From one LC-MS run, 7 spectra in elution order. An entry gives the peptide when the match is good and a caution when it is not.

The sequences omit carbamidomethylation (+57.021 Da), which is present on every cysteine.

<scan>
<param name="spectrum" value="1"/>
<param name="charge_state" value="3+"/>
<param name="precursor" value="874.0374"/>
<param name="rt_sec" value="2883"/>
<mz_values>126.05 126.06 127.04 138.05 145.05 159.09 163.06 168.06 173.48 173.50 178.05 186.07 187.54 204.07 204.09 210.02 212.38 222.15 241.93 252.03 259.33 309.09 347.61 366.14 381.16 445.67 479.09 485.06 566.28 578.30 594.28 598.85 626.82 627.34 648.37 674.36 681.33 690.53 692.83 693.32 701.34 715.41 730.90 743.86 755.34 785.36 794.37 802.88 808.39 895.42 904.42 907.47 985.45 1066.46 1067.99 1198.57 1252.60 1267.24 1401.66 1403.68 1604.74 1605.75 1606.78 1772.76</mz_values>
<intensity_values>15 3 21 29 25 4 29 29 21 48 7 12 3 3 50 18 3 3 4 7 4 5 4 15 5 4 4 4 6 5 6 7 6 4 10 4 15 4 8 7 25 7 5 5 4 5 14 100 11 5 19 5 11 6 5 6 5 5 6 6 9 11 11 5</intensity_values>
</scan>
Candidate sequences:
1. WGHN(+1216.42)VTEFQQR isolated at M+2 [90%]
Molecular formula: C108H164N22O53
Interpreted peaks:
HexNAc fragment oxonium	138.05
Imm-W	159.09
HexNAc-2H2O oxonium	168.06
HexNAc-H2O oxonium	186.07
HexNAc oxonium	204.09
HexHexNAc oxonium	366.14
b3+	381.16
a5+	566.28
y4+	578.30
b5+	594.28
Y0++	701.34
Y1++	802.88
y6+	808.39
Y2++	904.42
y7+	907.47
Y3++	985.45
Y4++	1066.46
y10-NH3+	1198.57
Y0+	1401.66
Y1+	1604.74

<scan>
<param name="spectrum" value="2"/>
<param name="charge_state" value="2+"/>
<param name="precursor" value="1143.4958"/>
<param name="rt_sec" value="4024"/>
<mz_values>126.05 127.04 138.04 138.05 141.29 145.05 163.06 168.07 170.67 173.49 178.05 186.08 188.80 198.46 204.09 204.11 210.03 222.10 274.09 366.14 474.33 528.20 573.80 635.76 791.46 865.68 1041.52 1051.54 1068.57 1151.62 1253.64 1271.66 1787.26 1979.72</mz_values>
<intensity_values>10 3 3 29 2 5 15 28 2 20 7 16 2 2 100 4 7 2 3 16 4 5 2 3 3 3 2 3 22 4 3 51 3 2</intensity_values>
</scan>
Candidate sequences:
1. N(+1216.42)YTTDLLTK isolated at M+1 [90%]
Molecular formula: C93H153N13O52
Interpreted peaks:
HexNAc fragment oxonium	138.05
HexNAc-2H2O oxonium	168.07
HexNAc-H2O oxonium	186.08
HexNAc oxonium	204.09
HexHexNAc oxonium	366.14
y4+	474.33
Hex2HexNAc oxonium	528.20
y7+	791.46
Y0+	1068.57
Y1+	1271.66

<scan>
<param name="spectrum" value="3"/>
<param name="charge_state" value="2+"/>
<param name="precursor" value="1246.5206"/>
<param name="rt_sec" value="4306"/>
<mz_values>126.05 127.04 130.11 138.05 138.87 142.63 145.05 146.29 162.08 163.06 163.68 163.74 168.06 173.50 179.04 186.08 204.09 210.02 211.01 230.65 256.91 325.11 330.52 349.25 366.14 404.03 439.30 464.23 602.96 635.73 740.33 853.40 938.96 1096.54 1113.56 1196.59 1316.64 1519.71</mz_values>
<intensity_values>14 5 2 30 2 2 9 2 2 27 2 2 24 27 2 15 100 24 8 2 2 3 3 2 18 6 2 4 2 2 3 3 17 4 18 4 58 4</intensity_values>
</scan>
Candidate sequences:
1. SAEGTFFIN(+1378.48)K [90%]
Molecular formula: C103H162N14O56 | Mass error: +0.3 ppm
Interpreted peaks:
HexNAc fragment oxonium	138.05
HexNAc-2H2O oxonium	168.06
HexNAc-H2O oxonium	186.08
HexNAc oxonium	204.09
HexHexNAc oxonium	366.14
b7+	740.33
b8+	853.40
Y0+	1113.56
Y1+	1316.64
Y2+	1519.71

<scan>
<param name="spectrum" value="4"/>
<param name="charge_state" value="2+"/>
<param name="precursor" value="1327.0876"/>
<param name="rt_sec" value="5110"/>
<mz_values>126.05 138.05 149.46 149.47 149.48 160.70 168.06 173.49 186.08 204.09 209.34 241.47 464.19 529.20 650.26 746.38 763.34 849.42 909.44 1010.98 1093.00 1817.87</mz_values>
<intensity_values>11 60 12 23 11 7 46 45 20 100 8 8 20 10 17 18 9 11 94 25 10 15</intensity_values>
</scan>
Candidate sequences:
1. YYHGELSYLNVTR plus an N-glycan near 1038 Da; its composition is open [90%]
Interpreted peaks:
HexNAc fragment oxonium	138.05
HexNAc-2H2O oxonium	168.06
HexNAc-H2O oxonium	186.08
HexNAc oxonium	204.09
b3+	464.19
b5+	650.26
b6+	763.34
Y1++	909.44
Y2++	1010.98
Y1+	1817.87

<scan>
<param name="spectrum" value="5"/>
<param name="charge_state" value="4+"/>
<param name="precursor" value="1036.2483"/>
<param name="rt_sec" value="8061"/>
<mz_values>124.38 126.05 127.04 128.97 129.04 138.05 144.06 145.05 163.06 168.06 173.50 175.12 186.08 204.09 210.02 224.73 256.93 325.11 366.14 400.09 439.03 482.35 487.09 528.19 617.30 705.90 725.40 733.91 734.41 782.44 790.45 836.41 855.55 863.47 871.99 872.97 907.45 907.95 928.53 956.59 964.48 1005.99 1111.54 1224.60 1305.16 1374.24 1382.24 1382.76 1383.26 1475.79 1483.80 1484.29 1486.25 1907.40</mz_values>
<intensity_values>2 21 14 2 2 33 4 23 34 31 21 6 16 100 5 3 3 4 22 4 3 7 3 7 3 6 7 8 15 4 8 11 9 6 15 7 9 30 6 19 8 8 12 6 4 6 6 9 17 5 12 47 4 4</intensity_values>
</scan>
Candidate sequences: no reliable match

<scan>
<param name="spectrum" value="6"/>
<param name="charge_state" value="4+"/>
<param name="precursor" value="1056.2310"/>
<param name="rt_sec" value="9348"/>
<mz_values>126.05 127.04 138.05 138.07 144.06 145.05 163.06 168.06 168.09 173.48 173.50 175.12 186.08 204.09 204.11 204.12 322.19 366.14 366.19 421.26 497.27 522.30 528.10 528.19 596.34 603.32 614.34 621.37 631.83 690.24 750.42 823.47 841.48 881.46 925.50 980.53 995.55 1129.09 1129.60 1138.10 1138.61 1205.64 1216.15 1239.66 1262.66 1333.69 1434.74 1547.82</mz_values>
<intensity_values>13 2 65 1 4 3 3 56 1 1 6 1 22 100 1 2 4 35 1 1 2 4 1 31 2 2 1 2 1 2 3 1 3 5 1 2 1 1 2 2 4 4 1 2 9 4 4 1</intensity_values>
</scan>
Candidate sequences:
1. VSINTVN(+1946.69)LTAGPQVMEVTVFR [90%]
Molecular formula: C174H289N31O86S | Mass error: +0.8 ppm
Interpreted peaks:
HexNAc fragment oxonium	138.05
HexNAc fragment oxonium	144.06
HexNAc-2H2O oxonium	168.06
y1+	175.12
HexNAc-H2O oxonium	186.08
HexNAc oxonium	204.09
y2+	322.19
HexHexNAc oxonium	366.14
y3+	421.26
b5-H2O+	497.27
y4+	522.30
Hex2HexNAc oxonium	528.19
b6-H2O+	596.34
y10++	603.32
b6+	614.34
y5+	621.37
y11++	631.83
y6+	750.42
b8-H2O+	823.47
b8+	841.48
y7+	881.46
b9-NH3+	925.50
y8+	980.53
b10-H2O+	995.55
Y0++	1138.10
Y0++ 13C	1138.61
y10+	1205.64
Y1++	1239.66
y11+	1262.66
y12+	1333.69
y13+	1434.74
y14+	1547.82

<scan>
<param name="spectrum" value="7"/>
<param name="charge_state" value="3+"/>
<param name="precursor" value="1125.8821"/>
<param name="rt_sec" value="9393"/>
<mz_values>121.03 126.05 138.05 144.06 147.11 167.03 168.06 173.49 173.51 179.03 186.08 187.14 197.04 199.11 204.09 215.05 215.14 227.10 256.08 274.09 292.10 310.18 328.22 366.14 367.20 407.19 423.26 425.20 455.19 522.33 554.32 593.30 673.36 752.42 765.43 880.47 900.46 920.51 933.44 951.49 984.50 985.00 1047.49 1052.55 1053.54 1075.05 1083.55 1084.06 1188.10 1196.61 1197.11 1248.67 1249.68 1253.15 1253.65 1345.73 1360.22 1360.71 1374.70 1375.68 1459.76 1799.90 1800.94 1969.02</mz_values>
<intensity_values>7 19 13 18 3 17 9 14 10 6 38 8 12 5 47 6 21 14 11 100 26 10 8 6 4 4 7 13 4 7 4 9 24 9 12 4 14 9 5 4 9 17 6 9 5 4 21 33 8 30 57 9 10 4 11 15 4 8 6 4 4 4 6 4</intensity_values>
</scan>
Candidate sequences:
1. TLLPEPTPAPQDNPPVTADGWVIYK and O-linked sugar of composition HexNAc1Hex1NeuAc1 (+656.228 Da), position not fixed by the fragments [90%]
Interpreted peaks:
HexNAc fragment oxonium	138.05
HexNAc fragment oxonium	144.06
y1+	147.11
HexNAc-2H2O oxonium	168.06
HexNAc-H2O oxonium	186.08
a2+	187.14
int(PT)	199.11
HexNAc oxonium	204.09
b2+	215.14
int(PE)	227.10
NeuAc-H2O oxonium	274.09
NeuAc oxonium	292.10
y2+	310.18
b3+	328.22
HexHexNAc oxonium	366.14
int(PTPA)	367.20
y3+	423.26
int(PEPT)	425.20
int(PQDN)	455.19
y4+	522.33
b5+	554.32
int(PEPTPA)	593.30
y12++	673.36
b7+	752.42
y6+	765.43
y7+	880.47
y16++	900.46
b9+	920.51
y8+	951.49
y18++	984.50
y18++ 13C	985.00
y9+	1052.55
y20-NH3++	1075.05
y20++	1083.55
y20++ 13C	1084.06
y22-NH3++	1188.10
y22++	1196.61
y22++ 13C	1197.11
y11+	1248.67
y11+ 13C	1249.68
y23++	1253.15
y23++ 13C	1253.65
y12+	1345.73
Y0++	1360.22
b13+	1374.70
y13+	1459.76
y16+	1799.90

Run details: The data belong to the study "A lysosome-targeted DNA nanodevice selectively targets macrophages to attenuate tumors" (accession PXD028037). Organism of origin: Mus musculus. The study asks why tumor-associated macrophages cross-present antigens poorly, linking this to hyperactive lysosomal cysteine protease activity, and tests a lysosome-targeted DNA nanodevice (E64-DNA) that inhibits these proteases in mouse tumor models. Proteomics compared whole-cell lysates of M1 and M2 bone marrow-derived macrophages and sorted M1-like and M2-like tumor-associated macrophages. Protease for the digest: trypsin. Note that the data were acquired on Orbitrap Fusion Lumos with HCD fragmentation.